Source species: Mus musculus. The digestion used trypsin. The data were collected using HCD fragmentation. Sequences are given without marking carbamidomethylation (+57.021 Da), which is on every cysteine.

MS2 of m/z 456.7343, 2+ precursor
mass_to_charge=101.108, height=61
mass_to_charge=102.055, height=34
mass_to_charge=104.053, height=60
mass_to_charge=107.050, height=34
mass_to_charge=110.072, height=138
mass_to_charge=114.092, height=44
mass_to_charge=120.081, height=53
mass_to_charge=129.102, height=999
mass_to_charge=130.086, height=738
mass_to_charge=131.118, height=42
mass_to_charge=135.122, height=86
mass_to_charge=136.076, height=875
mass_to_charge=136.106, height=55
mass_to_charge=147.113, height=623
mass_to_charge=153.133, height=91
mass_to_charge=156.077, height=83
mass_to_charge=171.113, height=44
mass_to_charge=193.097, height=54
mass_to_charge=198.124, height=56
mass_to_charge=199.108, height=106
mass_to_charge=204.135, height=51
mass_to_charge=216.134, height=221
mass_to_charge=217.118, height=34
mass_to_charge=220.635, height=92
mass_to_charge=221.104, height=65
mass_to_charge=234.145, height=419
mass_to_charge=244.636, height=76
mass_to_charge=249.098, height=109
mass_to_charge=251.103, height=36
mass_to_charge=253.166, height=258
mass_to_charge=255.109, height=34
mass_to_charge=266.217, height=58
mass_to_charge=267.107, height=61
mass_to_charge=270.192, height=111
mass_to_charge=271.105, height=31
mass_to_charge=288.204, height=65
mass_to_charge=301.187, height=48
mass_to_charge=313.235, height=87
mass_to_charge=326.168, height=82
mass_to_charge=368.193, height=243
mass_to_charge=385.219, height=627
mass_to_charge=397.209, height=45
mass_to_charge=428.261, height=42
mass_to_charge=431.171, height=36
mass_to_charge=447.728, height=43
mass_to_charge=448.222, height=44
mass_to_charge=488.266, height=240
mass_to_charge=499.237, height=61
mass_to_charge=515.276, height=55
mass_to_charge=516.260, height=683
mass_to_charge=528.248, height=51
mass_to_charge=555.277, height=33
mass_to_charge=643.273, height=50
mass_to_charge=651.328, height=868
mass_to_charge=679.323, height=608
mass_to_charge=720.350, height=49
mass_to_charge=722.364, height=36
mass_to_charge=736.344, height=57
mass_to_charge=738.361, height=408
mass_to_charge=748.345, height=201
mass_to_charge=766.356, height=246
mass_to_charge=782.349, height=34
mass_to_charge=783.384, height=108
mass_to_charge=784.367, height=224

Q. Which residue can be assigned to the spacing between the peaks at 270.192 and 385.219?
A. Delta = 115.027; match: aspartate (D) (residue mass 115.027).

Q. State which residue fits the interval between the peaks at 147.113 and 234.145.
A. The residue matching the gap of 87.032 is serine (S), residue mass 87.032.

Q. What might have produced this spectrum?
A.
* LRDMYSK, 0.99

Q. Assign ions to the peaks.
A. 147.113 (y1), 234.145 (y2), 397.209 (y3), 528.248 (y4), 643.273 (y5), 270.192 (b2), 385.219 (b3), 516.260 (b4), 679.323 (b5), 766.356 (b6), 129.102 (y1-H2O), 130.086 (y1-NH3), 216.134 (y2-H2O), 217.118 (y2-NH3), 782.349 (y6-NH3), 253.166 (b2-NH3), 368.193 (b3-NH3), 499.237 (b4-NH3), 748.345 (b6-H2O), 488.266 (a4), 651.328 (a5), 738.361 (a6), 447.728 (precursor-H2O++), 448.222 (precursor-NH3++), 251.103 (internal YS), 101.108 (imm(K)), 104.053 (imm(M)), 136.076 (imm(Y))

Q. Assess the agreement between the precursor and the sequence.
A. Compared with the calculated m/z (456.7340), the error amounts to +0.6 ppm.

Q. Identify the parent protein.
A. Apolipoprotein C-II (Apoc2, Q05020), residues 68 to 74.

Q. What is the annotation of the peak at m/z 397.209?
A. m/z 397.209 is y3: the last 3 residues (YSK), charge 1+.